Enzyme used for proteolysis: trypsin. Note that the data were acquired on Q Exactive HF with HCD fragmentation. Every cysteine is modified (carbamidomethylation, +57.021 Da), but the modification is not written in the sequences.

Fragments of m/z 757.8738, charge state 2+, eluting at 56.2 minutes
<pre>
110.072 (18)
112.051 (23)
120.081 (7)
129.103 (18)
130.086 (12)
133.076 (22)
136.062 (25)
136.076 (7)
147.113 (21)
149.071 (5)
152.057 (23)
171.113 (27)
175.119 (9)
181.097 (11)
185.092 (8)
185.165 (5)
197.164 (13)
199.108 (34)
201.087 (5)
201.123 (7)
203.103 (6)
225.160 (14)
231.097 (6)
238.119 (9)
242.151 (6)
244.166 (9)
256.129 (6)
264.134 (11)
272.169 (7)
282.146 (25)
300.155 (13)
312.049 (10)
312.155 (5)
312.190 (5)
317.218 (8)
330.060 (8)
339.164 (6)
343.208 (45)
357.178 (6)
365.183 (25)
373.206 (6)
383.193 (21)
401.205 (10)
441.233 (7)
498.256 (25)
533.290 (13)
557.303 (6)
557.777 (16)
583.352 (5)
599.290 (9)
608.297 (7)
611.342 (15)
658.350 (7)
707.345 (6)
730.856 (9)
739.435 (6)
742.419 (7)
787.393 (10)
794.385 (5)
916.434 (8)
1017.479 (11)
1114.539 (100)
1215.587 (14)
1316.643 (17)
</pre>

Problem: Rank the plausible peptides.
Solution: TPTTPTEETVDAPR 0.99

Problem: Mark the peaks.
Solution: 1114.539: y10; 343.208: y3; 199.108: b2; 171.113: a2; 498.256: b5; 282.146: b3-18; 383.193: b4-18; 1316.643: y12; 557.777: y10(2+); 1215.587: y11; 300.155: b3; 181.097: b2-18; 1017.479: y9; 401.205: b4; 787.393: y7; 599.290: y11-18(2+); 175.119: y1; 185.092: internal TT-18; 916.434: y8; 658.350: y6; 272.169: y2; 608.297: y11(2+); 201.123: internal TV; 203.103: internal TT; 373.206: a4; 231.097: internal TE; 557.303: y5; 707.345: y13(2+)

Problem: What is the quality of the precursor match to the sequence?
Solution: The mass error is +4.6 ppm, as the calculated m/z is 757.8703.

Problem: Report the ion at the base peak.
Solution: m/z: 1114.539 | Ion: y10 | Description: the last 10 residues (PTEETVDAPR), charge 1+